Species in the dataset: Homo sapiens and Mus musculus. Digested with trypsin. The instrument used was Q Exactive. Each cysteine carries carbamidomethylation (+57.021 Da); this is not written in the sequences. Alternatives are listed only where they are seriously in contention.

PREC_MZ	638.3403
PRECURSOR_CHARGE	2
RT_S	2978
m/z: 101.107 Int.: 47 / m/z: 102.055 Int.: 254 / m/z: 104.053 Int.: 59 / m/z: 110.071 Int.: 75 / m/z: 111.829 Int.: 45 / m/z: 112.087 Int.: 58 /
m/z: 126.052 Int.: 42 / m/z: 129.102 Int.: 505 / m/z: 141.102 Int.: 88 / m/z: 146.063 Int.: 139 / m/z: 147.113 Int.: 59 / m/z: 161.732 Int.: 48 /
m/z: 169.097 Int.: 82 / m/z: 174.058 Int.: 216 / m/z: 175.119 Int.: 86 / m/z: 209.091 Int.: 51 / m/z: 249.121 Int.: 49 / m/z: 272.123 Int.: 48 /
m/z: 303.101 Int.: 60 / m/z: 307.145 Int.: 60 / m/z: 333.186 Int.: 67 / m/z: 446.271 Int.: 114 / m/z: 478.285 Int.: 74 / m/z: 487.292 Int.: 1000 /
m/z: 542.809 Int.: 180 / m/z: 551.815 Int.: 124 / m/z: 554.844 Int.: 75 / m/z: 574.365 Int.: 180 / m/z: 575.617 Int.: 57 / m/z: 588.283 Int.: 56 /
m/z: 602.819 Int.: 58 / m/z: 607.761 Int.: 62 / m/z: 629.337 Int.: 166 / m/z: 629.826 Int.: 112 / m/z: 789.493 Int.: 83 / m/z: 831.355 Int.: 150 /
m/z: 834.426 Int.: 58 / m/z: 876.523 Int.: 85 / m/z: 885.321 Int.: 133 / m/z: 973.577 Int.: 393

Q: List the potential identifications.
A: [Acetyl]-MEPSSKKLTGR [very high, 99%]

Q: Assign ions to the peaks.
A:
K immonium: 101.107
E immonium: 102.055
M immonium: 104.053
R-NH3 immonium: 112.087
a1: 146.063
b1: 174.058
y1: 175.119
int(PSS): 272.123
b2: 303.101
y3: 333.186
y4: 446.271
y9-H2O(2+): 478.285
y9(2+): 487.292
y10-H2O(2+): 542.809
y10(2+): 551.815
y5: 574.365
p-H2O(2+): 629.337
p-NH3(2+): 629.826
y7: 789.493
y8: 876.523
y9: 973.577

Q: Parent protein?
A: Solute carrier family 2, facilitated glucose transporter member 1 (SLC2A1, P11166, Homo sapiens), residues 1 to 11.

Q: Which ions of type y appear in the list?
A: y1, y3, y4, y5, y7, y8, y9 and y10.

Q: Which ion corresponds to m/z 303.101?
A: Assignment for m/z 303.101: b2, i.e. the first 2 residues (ME), charge 1+.